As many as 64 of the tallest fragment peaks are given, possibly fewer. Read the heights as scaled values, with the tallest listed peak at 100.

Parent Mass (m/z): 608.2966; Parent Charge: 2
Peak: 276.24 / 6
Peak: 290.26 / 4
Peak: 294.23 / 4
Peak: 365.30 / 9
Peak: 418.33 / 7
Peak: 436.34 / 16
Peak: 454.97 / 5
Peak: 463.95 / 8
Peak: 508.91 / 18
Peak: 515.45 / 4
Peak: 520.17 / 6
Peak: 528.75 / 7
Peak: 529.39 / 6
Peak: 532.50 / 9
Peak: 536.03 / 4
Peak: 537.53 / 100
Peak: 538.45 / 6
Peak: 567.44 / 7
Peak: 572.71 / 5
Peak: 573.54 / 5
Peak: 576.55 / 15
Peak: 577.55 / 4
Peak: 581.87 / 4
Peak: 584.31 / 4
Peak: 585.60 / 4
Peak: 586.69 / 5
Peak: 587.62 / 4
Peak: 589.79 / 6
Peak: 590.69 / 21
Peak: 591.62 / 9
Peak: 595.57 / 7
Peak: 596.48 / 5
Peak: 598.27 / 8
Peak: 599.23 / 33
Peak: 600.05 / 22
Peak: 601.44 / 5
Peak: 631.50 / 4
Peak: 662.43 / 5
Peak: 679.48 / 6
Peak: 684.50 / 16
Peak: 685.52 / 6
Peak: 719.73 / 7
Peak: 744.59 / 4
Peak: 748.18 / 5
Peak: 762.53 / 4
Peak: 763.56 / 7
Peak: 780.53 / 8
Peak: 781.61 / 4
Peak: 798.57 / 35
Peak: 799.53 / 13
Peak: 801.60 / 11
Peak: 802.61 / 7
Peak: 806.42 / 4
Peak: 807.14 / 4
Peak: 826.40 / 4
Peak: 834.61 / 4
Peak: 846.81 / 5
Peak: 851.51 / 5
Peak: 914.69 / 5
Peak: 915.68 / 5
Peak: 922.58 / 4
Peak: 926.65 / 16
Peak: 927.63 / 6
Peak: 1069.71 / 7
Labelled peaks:
290.26	b3
294.23	y2
365.30	y3
436.34	y4
515.45	b5-NH3
532.50	b5
537.53	y5
538.45	y5 13C
599.23	precursor-H2O 2+
662.43	b6-NH3
679.48	b6
684.50	y6
685.52	y6 13C
762.53	b7-H2O
763.56	b7-NH3
798.57	y7
799.53	y7 13C
834.61	b8-NH3
851.51	b8
922.58	b9
926.65	y8
927.63	y8 13C
1069.71	b10
Sequence: AAFQNFTAAM(+15.99)K (99%)
Precursor mass error: +2.7 ppm | Explained intensity: 53%

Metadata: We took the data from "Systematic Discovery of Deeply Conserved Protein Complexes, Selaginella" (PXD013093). Sample from Selaginella moellendorffii. Recorded for this sample: run type: fraction series; material: green tissue; extract: native protein extract, size exclusion chromatography; fraction: SEC fraction 26. The protein sample was treated with trypsin for digestion. Spectrometer: Orbitrap Fusion Lumos. Fragment tolerance: 0.5 m/z.